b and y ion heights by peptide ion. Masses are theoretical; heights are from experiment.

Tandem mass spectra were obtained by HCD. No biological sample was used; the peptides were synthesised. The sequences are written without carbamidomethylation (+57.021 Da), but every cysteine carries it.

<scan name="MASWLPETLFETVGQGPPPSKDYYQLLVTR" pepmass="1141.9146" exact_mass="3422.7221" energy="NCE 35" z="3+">
<masses>175.119 203.085 276.167 290.117 375.235 476.196 488.319 589.280 601.403 790.428 838.954 867.465 960.005 1055.588 1060.063 1124.584 1170.615 1198.118 1254.660 1305.184 1418.232 1482.795 1579.848 1676.901 1733.922 1919.002</masses>
<heights>35 23 19 35 9 17 8 14 12 26 19 21 22 36 20 25 23 18 12 11 100 21 30 47 32 18</heights>
<ion>"y1" "b2" "y2" "b3" "y3" "b4" "y4" "b5" "y5" "y13++" "y14++" "y15++" "y17++" "y8" "y19++" "y20++" "y9" "y21++" "y22++" "y23++" "y25++" "y12" "y13" "y14" "y15" "y17"</ion>
</scan>

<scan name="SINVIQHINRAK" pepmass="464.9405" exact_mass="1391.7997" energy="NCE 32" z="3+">
<masses>147.113 201.123 315.166 369.722 374.251 414.235 433.751 488.294 490.293 539.828 588.336 596.849 601.378 653.391 738.437 866.495 979.580</masses>
<heights>3 25 10 17 3 1 10 21 43 24 34 100 27 2 57 44 27</heights>
<ion>"y1" "b2" "b3" "y6++" "y3" "b4" "y7++" "y4" "y8++" "y9++" "b10++" "y10++" "y5" "y11++" "y6" "y7" "y8"</ion>
</scan>

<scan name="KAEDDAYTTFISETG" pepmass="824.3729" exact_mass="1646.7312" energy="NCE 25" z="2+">
<masses>177.087 306.130 393.162 444.209 506.246 559.236 571.754 628.296 630.273 653.314 671.812 736.333 754.362 786.857 793.336 894.384 995.432 1142.500 1255.584 1342.616 1471.659</masses>
<heights>77 10 41 6 17 7 19 42 15 12 25 12 9 43 39 33 58 91 100 17 15</heights>
<ion>"y2" "y3" "y4" "b4" "y5" "b5" "b10++" "b11++" "b6" "y6" "b12++" "b13++" "y7" "b14++" "b7" "b8" "b9" "b10" "b11" "b12" "b13"</ion>
</scan>